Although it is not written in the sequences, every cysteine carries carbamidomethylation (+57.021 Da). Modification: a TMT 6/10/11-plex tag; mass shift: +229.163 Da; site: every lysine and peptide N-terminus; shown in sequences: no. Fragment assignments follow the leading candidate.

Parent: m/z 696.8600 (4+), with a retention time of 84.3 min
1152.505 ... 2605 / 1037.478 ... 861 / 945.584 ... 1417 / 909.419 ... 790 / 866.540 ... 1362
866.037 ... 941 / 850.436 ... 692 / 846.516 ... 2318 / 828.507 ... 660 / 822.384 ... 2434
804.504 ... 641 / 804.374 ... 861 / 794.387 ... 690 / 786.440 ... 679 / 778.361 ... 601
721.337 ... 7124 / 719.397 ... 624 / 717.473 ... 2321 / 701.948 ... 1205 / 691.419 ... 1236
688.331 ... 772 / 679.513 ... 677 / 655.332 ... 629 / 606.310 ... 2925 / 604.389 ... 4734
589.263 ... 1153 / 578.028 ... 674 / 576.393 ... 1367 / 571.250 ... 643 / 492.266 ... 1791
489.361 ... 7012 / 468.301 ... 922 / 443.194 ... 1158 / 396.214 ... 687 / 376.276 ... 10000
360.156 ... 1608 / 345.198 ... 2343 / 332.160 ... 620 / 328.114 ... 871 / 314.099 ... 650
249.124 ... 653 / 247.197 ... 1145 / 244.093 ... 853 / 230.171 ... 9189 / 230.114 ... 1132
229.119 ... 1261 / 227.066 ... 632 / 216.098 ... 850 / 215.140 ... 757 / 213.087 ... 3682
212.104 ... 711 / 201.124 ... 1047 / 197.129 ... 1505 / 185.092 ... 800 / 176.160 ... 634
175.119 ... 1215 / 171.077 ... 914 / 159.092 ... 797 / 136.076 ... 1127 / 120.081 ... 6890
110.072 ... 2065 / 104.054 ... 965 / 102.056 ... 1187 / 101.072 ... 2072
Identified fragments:
376.276 → y1 +K
489.361 → y2 +L
604.389 → y3 +D
717.473 → y4 +L
846.516 → y5 +E
945.584 → y6 +V
345.198 → b1 +D
492.266 → b2 +F
606.310 → b3 +N
721.337 → b4 +D
822.384 → b5 +T
909.419 → b6 +S
1037.478 → b7 +Q
1152.505 → b8 +D
828.507 → y5-H2O
804.374 → b5-H2O
794.387 → a5
185.092 → internal DP-CO
201.124 → internal VE-CO
212.104 → internal TQ-H2O
213.087 → internal DP
216.098 → internal SQ
229.119 → internal VE
230.114 → internal TQ
244.093 → internal QD
249.124 → internal FT
328.114 → internal DPD
360.156 → internal PDF
589.263 → internal PDFTQ
688.331 → internal PDFTQV
101.072 → imm(Q)
102.056 → imm(E)
120.081 → imm(F)
230.171 → tag ion
Plausible peptides:
1) DFNDTSQDPDFTQVVELDLK (99%)
Chemical formula: C117[13C]8H192N26[15N]2O43
Mass error: +7.2 ppm
Backbone bonds with an ion: 14 of 19
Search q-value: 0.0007
Protein: Cytoplasmic aconitate hydratase (Aco1, P28271)
Location: 345-364
Residues whose order the peaks leave open: P9-V14

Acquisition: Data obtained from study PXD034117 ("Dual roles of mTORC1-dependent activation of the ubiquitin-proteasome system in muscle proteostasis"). Sample species: Mus musculus. Recorded for this sample: material: skeletal muscle. Proteins were digested with trypsin. Measurements were performed with Q Exactive HF as the instrument.